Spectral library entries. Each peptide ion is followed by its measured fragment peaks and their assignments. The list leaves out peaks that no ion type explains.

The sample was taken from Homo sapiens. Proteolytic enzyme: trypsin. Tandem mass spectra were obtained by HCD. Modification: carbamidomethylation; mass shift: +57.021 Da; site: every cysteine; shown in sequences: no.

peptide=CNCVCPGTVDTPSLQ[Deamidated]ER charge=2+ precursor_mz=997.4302
	[133.04, 19.1] "a(1)"
	[155.08, 6.1] "int. PG"
	[173.13, 7.4] "int. TV-CO"
	[175.12, 22.4] "y(1)"
	[201.12, 17.5] "int. TV"
	[275.08, 16.1] "b(2)"
	[304.16, 17.0] "y(2)"
	[418.09, 100.0] "b(3)-NH3"
	[433.21, 17.9] "y(3)"
	[517.15, 72.5] "b(4)-NH3"
	[534.18, 14.1] "b(4)"
	[633.32, 6.0] "y(5)"
	[650.82, 22.6] "y(12) 2+"
	[730.37, 54.7] "y(6)"
	[730.83, 13.7] "y(13) 2+"
	[831.42, 34.2] "y(7)"
	[946.45, 39.9] "y(8)"
	[1045.51, 15.1] "y(9)"
	[1046.51, 15.3] "y(9) isotope"
	[1128.57, 7.4] "y(10)-H2O"
	[1203.59, 6.3] "y(11)"
	[1282.64, 7.1] "y(12)-H2O"
	[1283.64, 8.5] "y(12)-H2O isotope"
	[1300.65, 65.6] "y(12)"
How sure: 99%

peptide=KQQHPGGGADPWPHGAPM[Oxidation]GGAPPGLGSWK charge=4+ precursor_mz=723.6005
	[110.07, 5.5] "imm H"
	[129.10, 12.1] "y(1)-H2O"
	[147.11, 5.7] "y(1)"
	[159.09, 7.6] "imm W"
	[235.12, 7.5] "int. HP"
	[266.12, 8.3] "int. QH"
	[284.14, 5.4] "int. PW"
	[359.14, 5.1] "int. PM[Oxidation]GG"
	[363.18, 7.4] "int. QHP"
	[372.71, 14.3] "y(7) 2+"
	[421.23, 100.0] "y(8) 2+"
	[430.18, 5.5] "int. PM[Oxidation]GGA"
	[431.22, 4.9] "b(9) 2+"
	[455.19, 22.7] "int. PGGGAD"
	[477.25, 10.3] "y(4)"
	[480.22, 8.0] "b(10)-NH3 2+"
	[488.73, 33.7] "b(10) 2+"
	[505.25, 8.2] "b(4)-NH3"
	[517.58, 7.2] "b(15) 3+"
	[522.28, 46.9] "b(4)"
	[541.26, 15.2] "b(16) 3+"
	[622.62, 6.0] "b(18) 3+"
	[630.30, 10.7] "b(12) 2+"
	[635.81, 11.9] "y(13) 2+"
	[641.63, 8.9] "b(19) 3+"
	[641.96, 11.4] "b(19) 3+ isotope"
	[646.31, 13.3] "int. PWPHGA"
	[647.35, 12.0] "y(6)"
	[660.64, 19.5] "b(20) 3+"
	[726.39, 7.0] "y(7)-H2O"
	[744.40, 68.5] "y(7)"
	[811.38, 14.0] "b(16) 2+"
	[811.88, 17.2] "b(16) 2+ isotope"
	[816.90, 11.4] "y(17) 2+"
	[823.44, 5.8] "y(8)-H2O"
	[841.46, 91.7] "y(8)"
	[912.49, 6.3] "y(9)"
	[958.46, 16.9] "y(19) 2+"
	[976.46, 33.8] "b(10)"
	[990.45, 13.5] "b(20) 2+"
	[1025.97, 20.3] "b(21) 2+"
	[1026.48, 34.7] "b(21) 2+ isotope"
	[1151.54, 5.7] "b(24) 2+"
	[1206.63, 6.5] "y(13)-CH4SO"
	[1259.60, 7.2] "b(12)"
	[1270.63, 7.7] "y(13)"
How sure: 99%

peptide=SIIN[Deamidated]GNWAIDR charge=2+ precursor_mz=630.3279
	[159.09, 2.1] "imm W"
	[173.13, 100.0] "a(2)"
	[175.12, 26.0] "y(1)"
	[183.11, 11.9] "b(2)-H2O"
	[201.12, 45.2] "b(2)"
	[229.12, 7.1] "int. IN[Deamidated]"
	[290.15, 7.5] "y(2)"
	[314.21, 1.9] "b(3)"
	[403.23, 8.3] "y(3)"
	[474.27, 22.1] "y(4)"
	[521.76, 3.9] "y(9)-NH3 2+"
	[660.35, 15.1] "y(5)"
	[774.40, 9.2] "y(6)"
	[831.42, 53.6] "y(7)"
	[946.44, 83.7] "y(8)"
	[1041.51, 2.3] "y(9)-H2O"
	[1042.51, 2.4] "y(9)-NH3"
	[1059.53, 74.0] "y(9)"
How sure: 99%